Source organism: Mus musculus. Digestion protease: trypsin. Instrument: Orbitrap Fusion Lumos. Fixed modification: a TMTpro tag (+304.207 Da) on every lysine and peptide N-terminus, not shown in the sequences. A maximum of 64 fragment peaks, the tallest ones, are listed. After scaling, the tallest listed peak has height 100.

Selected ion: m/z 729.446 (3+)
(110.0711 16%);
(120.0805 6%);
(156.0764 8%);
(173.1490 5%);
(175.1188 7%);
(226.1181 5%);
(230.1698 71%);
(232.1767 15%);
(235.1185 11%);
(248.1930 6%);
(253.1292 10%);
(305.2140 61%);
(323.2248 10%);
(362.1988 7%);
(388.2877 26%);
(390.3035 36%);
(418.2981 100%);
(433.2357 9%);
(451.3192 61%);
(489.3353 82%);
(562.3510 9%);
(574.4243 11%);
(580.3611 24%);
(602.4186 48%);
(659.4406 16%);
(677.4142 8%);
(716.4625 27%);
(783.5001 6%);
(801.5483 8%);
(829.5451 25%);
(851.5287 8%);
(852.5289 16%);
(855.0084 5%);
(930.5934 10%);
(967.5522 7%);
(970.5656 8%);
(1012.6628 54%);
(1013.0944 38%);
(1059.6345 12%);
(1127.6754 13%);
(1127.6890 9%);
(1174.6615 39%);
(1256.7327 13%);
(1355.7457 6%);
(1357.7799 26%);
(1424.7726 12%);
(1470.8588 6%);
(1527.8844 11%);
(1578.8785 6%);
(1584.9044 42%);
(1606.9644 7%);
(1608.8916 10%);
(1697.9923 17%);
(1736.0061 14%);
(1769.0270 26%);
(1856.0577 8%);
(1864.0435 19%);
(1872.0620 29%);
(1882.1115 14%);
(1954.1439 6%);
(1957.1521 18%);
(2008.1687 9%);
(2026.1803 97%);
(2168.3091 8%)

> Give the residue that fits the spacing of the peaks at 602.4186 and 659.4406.
A difference of 57.0220 is observed; it matches glycine (G), residue mass 57.0215.

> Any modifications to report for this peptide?
No.

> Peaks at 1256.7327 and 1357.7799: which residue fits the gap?
Observed 101.0472, residue mass 101.0477, matched to threonine (T).

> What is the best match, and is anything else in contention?
LALGGLTEDKEK
Reliability: high, 99%

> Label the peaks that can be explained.
intact tag	305.2140
a1	390.3035
b1	418.2981
y1	451.3192
b2	489.3353
y2-H2O	562.3510
a3	574.4243
y2	580.3611
b3	602.4186
b4	659.4406
b5	716.4625
a6	801.5483
b6	829.5451
b7	930.5934
y3	1012.6628
b8	1059.6345
y4	1127.6890
b9	1174.6615
y5	1256.7327
y6	1357.7799
y7	1470.8588
y8	1527.8844
y9	1584.9044
b10	1606.9644
y10	1697.9923
b11	1736.0061
y11	1769.0270

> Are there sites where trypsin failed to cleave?
1 missed: after K10.

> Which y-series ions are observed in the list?
y1, y2, y3, y4, y5, y6, y7, y8, y9, y10 and y11.

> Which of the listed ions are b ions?
b1, b2, b3, b4, b5, b6, b7, b8, b9, b10 and b11.

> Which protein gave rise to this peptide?
Golgb1 protein (Golgb1, B2RWW2), residues 1563 to 1574.